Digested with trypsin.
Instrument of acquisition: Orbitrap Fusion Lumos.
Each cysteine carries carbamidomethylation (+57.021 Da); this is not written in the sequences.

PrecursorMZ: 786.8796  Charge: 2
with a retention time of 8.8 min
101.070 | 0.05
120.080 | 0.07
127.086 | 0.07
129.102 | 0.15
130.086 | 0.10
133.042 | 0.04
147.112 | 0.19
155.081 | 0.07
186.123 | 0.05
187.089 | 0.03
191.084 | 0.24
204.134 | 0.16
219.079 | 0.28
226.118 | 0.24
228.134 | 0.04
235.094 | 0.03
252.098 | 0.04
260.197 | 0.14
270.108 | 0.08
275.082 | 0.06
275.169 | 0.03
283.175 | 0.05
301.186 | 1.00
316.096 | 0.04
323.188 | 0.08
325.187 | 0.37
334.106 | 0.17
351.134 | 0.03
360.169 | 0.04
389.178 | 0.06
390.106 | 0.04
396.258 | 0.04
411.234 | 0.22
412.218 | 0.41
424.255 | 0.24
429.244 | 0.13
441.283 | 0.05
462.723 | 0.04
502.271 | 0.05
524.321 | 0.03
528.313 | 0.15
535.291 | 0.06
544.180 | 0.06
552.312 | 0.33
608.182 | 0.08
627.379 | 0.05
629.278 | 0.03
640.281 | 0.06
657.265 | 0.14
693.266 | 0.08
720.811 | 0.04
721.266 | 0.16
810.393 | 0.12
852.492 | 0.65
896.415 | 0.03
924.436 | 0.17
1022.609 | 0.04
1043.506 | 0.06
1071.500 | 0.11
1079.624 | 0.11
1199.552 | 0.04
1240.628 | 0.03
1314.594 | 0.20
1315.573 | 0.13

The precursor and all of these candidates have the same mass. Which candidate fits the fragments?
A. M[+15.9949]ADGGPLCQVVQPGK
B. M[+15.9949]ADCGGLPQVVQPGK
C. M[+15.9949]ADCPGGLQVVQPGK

Option B: M[+15.9949]ADCGGLPQVVQPGK. The b and y ion matches total 8 for A, 12 for B and 9 for C.

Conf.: firm
Marked peaks:
m/z 301.186: y(3)+
m/z 852.492: y(8)+
m/z 412.218: y(4)-NH3+
m/z 325.187: internal-PQV
m/z 552.312: internal-PQVVQ
m/z 219.079: b(2)+
m/z 191.084: a(2)+
m/z 226.118: internal-PQ
m/z 424.255: internal-PQVV
m/z 411.234: y(4)-H2O+
m/z 147.112: y(1)+
m/z 334.106: b(3)+
m/z 721.266: b(7)+
m/z 204.134: y(2)+
m/z 528.313: y(5)+
m/z 129.102: y(1)-H2O+
m/z 657.265: b(7)-CH4SO+
m/z 429.244: y(4)+
m/z 1079.624: y(11)+
m/z 130.086: y(1)-NH3+
m/z 693.266: a(7)+
m/z 270.108: b(3)-CH4SO+
m/z 608.182: b(6)+
m/z 155.081: b(2)-CH4SO+
m/z 275.082: internal-CGG
m/z 544.180: b(6)-CH4SO+
m/z 627.379: y(6)+
m/z 283.175: y(3)-H2O+
m/z 186.123: y(2)-H2O+
m/z 101.070: imm Q
m/z 316.096: b(3)-H2O+
m/z 390.106: internal-DCGG
m/z 228.134: internal-QV
m/z 133.042: imm C(cam)